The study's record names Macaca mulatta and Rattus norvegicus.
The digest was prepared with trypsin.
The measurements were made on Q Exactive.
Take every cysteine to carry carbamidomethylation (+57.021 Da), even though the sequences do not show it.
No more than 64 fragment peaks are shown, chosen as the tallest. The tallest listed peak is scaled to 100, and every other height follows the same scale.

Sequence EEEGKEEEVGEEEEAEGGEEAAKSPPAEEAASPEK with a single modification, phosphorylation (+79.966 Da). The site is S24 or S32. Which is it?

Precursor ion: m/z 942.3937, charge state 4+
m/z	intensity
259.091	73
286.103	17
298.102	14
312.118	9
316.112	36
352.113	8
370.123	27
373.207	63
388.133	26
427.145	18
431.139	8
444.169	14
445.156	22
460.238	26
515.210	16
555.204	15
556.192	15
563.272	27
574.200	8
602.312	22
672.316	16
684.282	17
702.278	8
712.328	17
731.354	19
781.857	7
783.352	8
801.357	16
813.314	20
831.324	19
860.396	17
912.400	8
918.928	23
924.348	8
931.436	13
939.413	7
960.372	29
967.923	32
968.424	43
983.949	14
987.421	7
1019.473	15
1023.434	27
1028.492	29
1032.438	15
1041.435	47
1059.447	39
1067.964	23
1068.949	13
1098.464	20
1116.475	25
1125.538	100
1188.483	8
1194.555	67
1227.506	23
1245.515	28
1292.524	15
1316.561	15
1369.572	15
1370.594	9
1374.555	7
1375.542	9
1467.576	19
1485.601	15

A modification at S24 accounts for y11++ at 563.272, y10 at 1028.492 and y11 at 1125.538, whereas one at S32 does not. The site of modification is S24; the peptide is EEEGKEEEVGEEEEAEGGEEAAKS[+79.9663]PPAEEAASPEK.

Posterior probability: 0.98
Interpreted peaks:
373.207	y3 +PEK
460.238	y4 +S
602.312	y6 +AA
731.354	y7 +E
860.396	y8 +E
931.436	y9 +A
1028.492	y10 +P
1125.538	y11 +P
563.272	y11++
1292.524	y12 +S[+79.9663]
781.857	y15++ +AAK
939.413	y18++ +GEE
967.923	y19++ +G
1032.438	y20++ +E
1067.964	y21++ +A
259.091	b2 +EE
388.133	b3 +E
445.156	b4 +G
831.324	b7 +KEE
960.372	b8 +E
1059.447	b9 +V
1116.475	b10 +G
1245.515	b11 +E
1374.555	b12 +E
1194.555	y12-H3PO4
918.928	y19-H3PO4++
1023.434	y20-H2O++
1188.483	y23-NH3++
370.123	b3-H2O
427.145	b4-H2O
684.282	b6-H2O
813.314	b7-H2O
1041.435	b9-H2O
1098.464	b10-H2O
1227.506	b11-H2O
1485.601	b13-H2O
1369.572	b26-H3PO4++
298.102	internal EEG-H2O
316.112	internal EEG
968.424	y19++ M+1